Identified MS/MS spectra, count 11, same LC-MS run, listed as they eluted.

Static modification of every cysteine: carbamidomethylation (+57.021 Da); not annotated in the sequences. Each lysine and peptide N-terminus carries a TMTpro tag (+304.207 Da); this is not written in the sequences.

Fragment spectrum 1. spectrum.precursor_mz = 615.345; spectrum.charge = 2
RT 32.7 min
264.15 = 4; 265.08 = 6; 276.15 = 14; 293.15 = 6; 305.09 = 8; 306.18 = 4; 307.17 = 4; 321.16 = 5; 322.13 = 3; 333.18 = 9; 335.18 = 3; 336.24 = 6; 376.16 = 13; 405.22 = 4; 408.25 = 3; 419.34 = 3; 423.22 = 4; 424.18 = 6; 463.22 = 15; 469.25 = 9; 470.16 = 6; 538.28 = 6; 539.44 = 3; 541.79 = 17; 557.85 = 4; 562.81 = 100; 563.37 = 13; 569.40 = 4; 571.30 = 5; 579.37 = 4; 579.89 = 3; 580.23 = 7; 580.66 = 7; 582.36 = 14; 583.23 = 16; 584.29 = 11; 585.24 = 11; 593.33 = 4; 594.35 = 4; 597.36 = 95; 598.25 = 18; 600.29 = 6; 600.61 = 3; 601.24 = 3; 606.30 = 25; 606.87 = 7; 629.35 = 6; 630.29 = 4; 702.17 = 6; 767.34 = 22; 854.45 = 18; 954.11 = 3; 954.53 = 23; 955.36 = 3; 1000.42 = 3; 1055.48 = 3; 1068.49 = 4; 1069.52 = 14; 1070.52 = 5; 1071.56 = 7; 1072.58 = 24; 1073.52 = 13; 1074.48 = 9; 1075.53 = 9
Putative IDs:
1) ASPPPAETR | 0.99
Marked peaks: y2 (276.15); b1 (376.16); y3 (405.22); b2 (463.22); precursor-H2O²⁺ (606.30); a4 (629.35); y7 (767.34); y8 (854.45); b7 (954.53); b7 iso1 (955.36); b8 (1055.48)

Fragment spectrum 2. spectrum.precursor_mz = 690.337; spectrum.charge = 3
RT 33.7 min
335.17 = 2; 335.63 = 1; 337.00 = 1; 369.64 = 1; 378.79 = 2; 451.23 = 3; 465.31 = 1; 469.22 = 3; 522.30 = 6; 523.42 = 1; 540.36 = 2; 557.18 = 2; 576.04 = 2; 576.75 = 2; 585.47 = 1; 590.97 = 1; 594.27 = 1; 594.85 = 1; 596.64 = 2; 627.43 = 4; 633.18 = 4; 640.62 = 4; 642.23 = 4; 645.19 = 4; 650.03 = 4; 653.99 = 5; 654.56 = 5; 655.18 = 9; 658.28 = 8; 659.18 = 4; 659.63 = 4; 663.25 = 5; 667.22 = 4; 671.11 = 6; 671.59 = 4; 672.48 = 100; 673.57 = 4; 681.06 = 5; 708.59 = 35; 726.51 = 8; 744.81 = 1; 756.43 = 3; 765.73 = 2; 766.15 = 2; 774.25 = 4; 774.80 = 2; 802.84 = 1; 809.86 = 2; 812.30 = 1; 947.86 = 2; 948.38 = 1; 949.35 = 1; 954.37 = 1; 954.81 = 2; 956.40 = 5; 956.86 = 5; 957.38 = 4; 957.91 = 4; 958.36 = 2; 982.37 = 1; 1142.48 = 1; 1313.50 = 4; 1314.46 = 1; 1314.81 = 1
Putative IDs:
1) CQCTGACGNPHAK | 0.90
Marked peaks: y4²⁺ (378.79); y1 (451.23); y2 (522.30); y2 iso1 (523.42); y4 (756.43); b11²⁺ (774.25); b12²⁺ (809.86); b9 (1313.50); b9 iso1 (1314.46)

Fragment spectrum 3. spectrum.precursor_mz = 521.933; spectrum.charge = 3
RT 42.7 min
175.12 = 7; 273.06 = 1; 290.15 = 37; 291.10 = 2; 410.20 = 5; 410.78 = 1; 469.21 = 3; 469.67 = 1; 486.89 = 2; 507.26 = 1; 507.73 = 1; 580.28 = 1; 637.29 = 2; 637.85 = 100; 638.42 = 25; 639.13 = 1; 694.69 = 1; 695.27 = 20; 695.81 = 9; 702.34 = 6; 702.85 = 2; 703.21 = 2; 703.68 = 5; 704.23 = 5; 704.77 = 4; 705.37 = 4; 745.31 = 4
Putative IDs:
1) QRTEGPWDDR | 0.99
Marked peaks: y1 (175.12); y2 (290.15); b4²⁺ (410.20); b8²⁺ (637.85); b9²⁺ (695.27); y6 (745.31)

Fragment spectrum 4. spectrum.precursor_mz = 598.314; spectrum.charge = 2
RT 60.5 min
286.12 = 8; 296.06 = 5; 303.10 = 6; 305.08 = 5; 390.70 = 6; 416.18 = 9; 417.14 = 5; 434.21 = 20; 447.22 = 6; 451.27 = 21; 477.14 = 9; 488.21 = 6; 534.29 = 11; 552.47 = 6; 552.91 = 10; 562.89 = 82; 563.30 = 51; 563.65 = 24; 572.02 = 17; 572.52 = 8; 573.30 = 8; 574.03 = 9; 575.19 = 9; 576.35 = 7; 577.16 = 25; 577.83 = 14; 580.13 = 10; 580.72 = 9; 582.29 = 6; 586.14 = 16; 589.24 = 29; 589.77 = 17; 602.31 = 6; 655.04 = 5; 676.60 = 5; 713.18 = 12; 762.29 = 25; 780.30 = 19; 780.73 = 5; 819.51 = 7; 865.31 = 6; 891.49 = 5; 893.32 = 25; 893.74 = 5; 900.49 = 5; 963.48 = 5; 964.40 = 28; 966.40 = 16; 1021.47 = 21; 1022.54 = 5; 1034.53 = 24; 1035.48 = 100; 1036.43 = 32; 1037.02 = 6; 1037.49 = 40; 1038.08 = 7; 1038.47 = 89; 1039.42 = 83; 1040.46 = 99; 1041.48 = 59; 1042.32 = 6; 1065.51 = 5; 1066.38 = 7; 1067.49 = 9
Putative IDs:
1) ECWLAGR | 0.90
Marked peaks: y3-NH3 (286.12); y3 (303.10); y4 (416.18); b1 (434.21); b2-NH3 (577.16); precursor-H2O²⁺ (589.24); y5 (602.31); y6 or b3-H2O (762.29); b3 (780.30); b4 (893.32); b5 (964.40); b6 (1021.47); b6 iso1 (1022.54)

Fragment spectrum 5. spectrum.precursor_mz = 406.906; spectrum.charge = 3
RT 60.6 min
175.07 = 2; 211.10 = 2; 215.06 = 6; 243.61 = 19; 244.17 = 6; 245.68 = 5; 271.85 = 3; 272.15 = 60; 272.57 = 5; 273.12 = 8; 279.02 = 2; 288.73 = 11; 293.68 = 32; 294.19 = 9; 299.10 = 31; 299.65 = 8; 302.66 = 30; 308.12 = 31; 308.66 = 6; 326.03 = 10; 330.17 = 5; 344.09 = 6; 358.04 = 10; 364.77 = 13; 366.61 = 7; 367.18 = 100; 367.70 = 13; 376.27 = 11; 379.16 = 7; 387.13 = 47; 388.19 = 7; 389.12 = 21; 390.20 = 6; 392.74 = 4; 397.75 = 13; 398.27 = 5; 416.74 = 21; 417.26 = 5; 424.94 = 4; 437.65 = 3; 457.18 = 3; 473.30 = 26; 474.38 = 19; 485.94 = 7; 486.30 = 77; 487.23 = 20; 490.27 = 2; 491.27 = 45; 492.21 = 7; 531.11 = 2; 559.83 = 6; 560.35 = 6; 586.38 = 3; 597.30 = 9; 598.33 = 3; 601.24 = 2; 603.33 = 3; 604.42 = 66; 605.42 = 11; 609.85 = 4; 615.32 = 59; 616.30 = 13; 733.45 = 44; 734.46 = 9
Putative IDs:
1) VSIEVDPR | 0.99
Marked peaks: y1 (175.07); y4²⁺ (243.61); y2 (272.15); b3²⁺ (302.66); y5²⁺ (308.12); y6²⁺ (364.77); b4²⁺ (367.18); a1 (376.27); y3 (387.13); y3 iso1 (388.19); b5²⁺ (416.74); b2-H2O (473.30); y4 (486.30); y4 iso1 (487.23); b2 (491.27); b2 iso1 (492.21); b3-H2O (586.38); y5-H2O (597.30); b3 (604.42); b3 iso1 (605.42); y5 (615.32); y5 iso1 (616.30); b4 (733.45); b4 iso1 (734.46)

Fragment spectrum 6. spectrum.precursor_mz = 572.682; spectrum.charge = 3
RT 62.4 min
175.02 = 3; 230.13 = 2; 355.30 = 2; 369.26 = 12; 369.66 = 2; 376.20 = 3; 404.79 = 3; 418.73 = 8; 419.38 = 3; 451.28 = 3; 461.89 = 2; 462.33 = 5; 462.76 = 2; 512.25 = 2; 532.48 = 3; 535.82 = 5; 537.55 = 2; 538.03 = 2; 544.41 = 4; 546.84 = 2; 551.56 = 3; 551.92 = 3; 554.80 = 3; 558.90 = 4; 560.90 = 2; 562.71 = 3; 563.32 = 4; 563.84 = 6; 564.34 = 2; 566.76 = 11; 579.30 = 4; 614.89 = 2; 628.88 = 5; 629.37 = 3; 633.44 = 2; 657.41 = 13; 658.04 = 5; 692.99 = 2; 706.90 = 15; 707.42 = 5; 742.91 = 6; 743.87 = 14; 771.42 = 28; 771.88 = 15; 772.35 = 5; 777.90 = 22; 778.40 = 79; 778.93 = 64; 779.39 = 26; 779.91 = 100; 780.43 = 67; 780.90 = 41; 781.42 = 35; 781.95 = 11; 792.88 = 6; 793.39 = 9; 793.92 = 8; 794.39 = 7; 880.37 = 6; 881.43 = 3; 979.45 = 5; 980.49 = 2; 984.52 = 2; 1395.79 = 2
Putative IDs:
1) KVSFSVGVER | 0.90
Marked peaks: y1 (175.02); b1²⁺ (369.26); b2²⁺ (418.73); b3²⁺ (462.33); b4²⁺ (535.82); precursor-H2O³⁺ (566.76); b5²⁺ (579.30); b6²⁺ (628.88); b7²⁺ (657.41); b8²⁺ (706.90); b9²⁺ (771.42); y7 (793.39); y8 (880.37); y8 iso1 (881.43); y9 (979.45); y9 iso1 (980.49); b8-NH3 (1395.79)

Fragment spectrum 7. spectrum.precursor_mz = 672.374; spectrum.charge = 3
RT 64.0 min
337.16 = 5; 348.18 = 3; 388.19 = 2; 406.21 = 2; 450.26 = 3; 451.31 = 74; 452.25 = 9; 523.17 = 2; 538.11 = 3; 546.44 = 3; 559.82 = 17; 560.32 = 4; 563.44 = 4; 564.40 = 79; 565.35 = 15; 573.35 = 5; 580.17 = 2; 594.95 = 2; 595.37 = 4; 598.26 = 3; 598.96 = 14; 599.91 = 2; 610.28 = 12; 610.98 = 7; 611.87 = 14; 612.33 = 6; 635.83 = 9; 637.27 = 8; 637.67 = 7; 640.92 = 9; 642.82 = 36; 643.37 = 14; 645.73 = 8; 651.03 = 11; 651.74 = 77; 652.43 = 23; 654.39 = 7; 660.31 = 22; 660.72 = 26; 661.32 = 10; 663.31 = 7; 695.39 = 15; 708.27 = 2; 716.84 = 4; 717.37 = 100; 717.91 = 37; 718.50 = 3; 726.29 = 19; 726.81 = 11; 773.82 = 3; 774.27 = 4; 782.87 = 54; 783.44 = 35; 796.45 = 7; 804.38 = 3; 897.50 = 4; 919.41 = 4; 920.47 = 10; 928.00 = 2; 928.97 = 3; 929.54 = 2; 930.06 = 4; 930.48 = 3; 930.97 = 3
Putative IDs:
1) SAGQGVDQATTMLK | 0.99
Marked peaks: y1 (451.31); y1 iso1 (452.25); y2-H2O (546.44); b9²⁺ (559.82); y2 (564.40); y2 iso1 (565.35); b10²⁺ (610.28); b11-H2O²⁺ (651.74); b11²⁺ (660.72); y3 (695.39); b12-H2O²⁺ (717.37); b12²⁺ (726.29); b13²⁺ (782.87); y4 (796.45); b6 (804.38); y5 (897.50); b7 (919.41)

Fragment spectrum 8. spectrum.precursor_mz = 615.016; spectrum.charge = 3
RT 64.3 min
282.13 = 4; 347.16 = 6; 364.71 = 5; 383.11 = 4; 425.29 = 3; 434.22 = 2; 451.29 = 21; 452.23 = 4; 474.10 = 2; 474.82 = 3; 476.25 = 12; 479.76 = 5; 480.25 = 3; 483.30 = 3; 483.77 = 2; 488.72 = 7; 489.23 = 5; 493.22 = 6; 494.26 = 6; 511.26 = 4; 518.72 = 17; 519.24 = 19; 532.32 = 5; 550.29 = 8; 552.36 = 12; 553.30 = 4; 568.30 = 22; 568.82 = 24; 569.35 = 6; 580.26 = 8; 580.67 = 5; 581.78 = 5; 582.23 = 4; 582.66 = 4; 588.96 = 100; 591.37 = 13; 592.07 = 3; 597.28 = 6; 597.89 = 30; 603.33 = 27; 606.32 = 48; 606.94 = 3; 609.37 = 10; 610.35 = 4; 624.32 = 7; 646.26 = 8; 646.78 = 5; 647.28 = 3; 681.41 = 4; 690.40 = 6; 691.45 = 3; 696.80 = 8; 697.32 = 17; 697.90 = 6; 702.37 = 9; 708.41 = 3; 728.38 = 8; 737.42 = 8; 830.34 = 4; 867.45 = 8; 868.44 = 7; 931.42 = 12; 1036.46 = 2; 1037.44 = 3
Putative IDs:
1) EDDTSLAVVGTK | 0.90
Marked peaks: b1 (434.22); y1 (451.29); y1 iso1 (452.23); b7²⁺ (519.24); y2 (552.36); y2 iso1 (553.30); b8²⁺ (568.30); y3-H2O (591.37); y3 (609.37); y3 iso1 (610.35); y4-H2O (690.40); y4 (708.41); a4 (737.42); b7 (1036.46)

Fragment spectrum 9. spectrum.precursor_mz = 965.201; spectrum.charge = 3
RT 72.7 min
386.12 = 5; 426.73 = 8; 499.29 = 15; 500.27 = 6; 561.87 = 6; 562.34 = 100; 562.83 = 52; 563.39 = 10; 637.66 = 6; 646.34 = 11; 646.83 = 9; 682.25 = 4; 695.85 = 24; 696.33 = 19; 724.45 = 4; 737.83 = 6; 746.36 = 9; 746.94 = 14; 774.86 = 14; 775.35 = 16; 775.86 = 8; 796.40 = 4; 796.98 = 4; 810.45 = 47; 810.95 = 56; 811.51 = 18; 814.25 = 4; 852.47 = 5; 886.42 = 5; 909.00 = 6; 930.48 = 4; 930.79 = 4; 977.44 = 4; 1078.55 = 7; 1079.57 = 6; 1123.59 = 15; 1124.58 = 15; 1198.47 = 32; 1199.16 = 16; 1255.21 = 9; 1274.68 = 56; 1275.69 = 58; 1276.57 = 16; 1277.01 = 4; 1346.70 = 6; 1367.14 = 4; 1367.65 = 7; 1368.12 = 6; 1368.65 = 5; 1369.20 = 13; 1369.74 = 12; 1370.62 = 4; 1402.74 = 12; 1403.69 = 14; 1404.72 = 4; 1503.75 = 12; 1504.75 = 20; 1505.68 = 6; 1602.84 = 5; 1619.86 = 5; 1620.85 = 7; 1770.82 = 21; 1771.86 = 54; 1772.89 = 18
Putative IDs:
1) KDGVDPAVTGAPVTYTVDLPGGR | 0.99
Marked peaks: y4 (386.12); b2²⁺ (426.73); y5 (499.29); y5 iso1 (500.27); b5²⁺ (562.34); b7²⁺ (646.34); b8²⁺ (695.85); y7-NH3 (696.33); b9²⁺ (746.94); b10²⁺ (775.35); y8-H2O (796.40); b11²⁺ (810.95); b2 (852.47); y18²⁺ (886.42); b13²⁺ (909.00); y9 (977.44); y10 (1078.55); y10 iso1 (1079.57); b5 (1123.59); b18²⁺ (1198.47); y12 (1274.68); y14 (1402.74); y15 (1503.75); y16 (1602.84); b11 (1619.86); y18 (1770.82)

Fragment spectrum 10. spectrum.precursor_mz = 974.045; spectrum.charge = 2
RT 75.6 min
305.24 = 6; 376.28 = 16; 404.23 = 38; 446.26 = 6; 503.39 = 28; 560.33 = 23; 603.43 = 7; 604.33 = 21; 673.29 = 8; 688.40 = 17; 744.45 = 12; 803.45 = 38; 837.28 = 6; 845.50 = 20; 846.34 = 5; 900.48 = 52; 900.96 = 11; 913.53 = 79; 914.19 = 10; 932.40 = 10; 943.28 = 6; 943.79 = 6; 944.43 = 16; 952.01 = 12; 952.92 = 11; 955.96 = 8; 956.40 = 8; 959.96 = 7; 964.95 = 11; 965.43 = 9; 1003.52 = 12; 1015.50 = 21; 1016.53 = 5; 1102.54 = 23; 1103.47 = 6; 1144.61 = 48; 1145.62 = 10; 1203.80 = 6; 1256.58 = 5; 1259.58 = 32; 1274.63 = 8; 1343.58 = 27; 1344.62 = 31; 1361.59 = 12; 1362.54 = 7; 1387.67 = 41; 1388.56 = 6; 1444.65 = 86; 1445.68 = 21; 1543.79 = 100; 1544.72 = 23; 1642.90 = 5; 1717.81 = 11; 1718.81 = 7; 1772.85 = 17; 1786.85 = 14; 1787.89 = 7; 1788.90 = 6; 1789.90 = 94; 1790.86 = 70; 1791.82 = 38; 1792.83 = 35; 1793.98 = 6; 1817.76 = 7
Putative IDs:
1) VVGQDEAVTAISQAVR | 0.99
Marked peaks: a1 (376.28); b1 (404.23); b2 (503.39); b3 or y5 (560.33); y6 (673.29); b4 (688.40); y7 (744.45); b5 (803.45); y8 (845.50); y8 iso1 (846.34); b6 (932.40); y9 (944.43); precursor-H2O²⁺ (964.95); b7 (1003.52); y10 (1015.50); y10 iso1 (1016.53); b8 (1102.54); b8 iso1 (1103.47); y11 (1144.61); y11 iso1 (1145.62); b9 (1203.80); b10-H2O (1256.58); y12 (1259.58); b10 (1274.63); y13 (1387.67); y13 iso1 (1388.56); y14 (1444.65); y14 iso1 (1445.68); y15 (1543.79); y15 iso1 (1544.72); b15 (1772.85)

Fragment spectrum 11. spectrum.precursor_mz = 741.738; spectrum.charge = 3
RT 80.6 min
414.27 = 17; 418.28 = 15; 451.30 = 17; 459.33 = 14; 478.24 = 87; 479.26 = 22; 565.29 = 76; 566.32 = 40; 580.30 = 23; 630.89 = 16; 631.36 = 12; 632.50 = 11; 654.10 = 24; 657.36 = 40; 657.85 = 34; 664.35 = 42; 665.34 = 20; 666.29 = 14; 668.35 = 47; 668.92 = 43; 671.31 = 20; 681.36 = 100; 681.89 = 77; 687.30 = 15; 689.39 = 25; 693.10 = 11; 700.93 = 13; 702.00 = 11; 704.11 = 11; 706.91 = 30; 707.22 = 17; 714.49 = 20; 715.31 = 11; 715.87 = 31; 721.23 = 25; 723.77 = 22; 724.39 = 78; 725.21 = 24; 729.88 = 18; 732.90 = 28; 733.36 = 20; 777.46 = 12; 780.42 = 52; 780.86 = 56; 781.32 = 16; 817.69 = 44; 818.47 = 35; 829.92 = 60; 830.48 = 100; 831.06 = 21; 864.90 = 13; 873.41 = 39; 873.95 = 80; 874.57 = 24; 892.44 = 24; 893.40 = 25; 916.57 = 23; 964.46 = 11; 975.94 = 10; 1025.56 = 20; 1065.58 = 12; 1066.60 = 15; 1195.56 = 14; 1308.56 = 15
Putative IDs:
1) LLTGQVGGETADLVSGM(+15.99)VR | 0.99
Marked peaks: b1 (418.28); y4 (478.24); y4 iso1 (479.26); y5 (565.29); b9²⁺ (580.30); b10²⁺ (630.89); b11-H2O²⁺ (657.36); y6 (664.35); y6 iso1 (665.34); b4 (689.39); y14²⁺ (704.11); b12²⁺ (724.39); y7 (777.46); b13²⁺ (780.86); b14²⁺ (829.92); b15²⁺ (873.95); y8 (892.44); b6 (916.57)

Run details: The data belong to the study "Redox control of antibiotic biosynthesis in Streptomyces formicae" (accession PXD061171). This sample is of Streptomyces formicae origin. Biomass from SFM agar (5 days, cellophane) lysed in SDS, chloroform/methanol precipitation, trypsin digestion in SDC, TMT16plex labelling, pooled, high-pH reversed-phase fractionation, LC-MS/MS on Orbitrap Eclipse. Conditions of this sample: material: whole-cell biomass; medium: SFM agar; time: 5 days growth. The digesting enzyme was trypsin. Mass spectrometer Orbitrap Eclipse, fragmentation CID. Fragment tolerance: 0.5 m/z.